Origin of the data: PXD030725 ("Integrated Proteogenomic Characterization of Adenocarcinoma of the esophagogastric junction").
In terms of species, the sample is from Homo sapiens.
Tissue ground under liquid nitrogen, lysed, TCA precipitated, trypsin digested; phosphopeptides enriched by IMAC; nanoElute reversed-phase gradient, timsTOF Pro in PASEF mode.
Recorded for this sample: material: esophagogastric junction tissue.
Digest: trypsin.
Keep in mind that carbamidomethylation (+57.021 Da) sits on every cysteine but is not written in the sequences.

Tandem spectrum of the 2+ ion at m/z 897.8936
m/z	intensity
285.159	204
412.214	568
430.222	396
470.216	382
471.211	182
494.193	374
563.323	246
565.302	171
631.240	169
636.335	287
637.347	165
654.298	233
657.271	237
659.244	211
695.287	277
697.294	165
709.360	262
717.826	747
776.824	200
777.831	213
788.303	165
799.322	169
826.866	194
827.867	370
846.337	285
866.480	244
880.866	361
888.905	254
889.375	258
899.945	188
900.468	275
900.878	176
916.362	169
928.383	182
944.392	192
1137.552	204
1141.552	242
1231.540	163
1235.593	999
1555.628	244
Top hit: AASMHCQELMATGYPK
Conf.: good, 90%
Molecular formula: C75H119N21O24S3 | Monoisotopic mass: 1793.7899 Da | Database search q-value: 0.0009 | Source protein: NBAS subunit of NRZ tethering complex (NBAS, A2RRP1) | Taxon: Homo sapiens | Measured neutral mass: 1793.773 Da | Order taken from the database: S3-M4, H5-C6, Q7-M10, T12-K16
Peak labels:
285.159	204	none
412.214	568	none
430.222	396	none
470.216	382	none
471.211	182	none
494.193	374	none
563.323	246	none
565.302	171	y5
631.240	169	none
636.335	287	y6
637.347	165	none
654.298	233	none
657.271	237	b12-18(2+)
659.244	211	none
695.287	277	none
697.294	165	none
709.360	262	none
717.826	747	y12(2+)
776.824	200	none
777.831	213	none
788.303	165	none
799.322	169	none
826.866	194	y14(2+)
827.867	370	none
846.337	285	none
866.480	244	none
880.866	361	none
888.905	254	prec-18(2+)
889.375	258	prec-17(2+)
899.945	188	none
900.468	275	none
900.878	176	none
916.362	169	none
928.383	182	none
944.392	192	none
1137.552	204	y10
1141.552	242	none
1231.540	163	none
1235.593	999	none
1555.628	244	none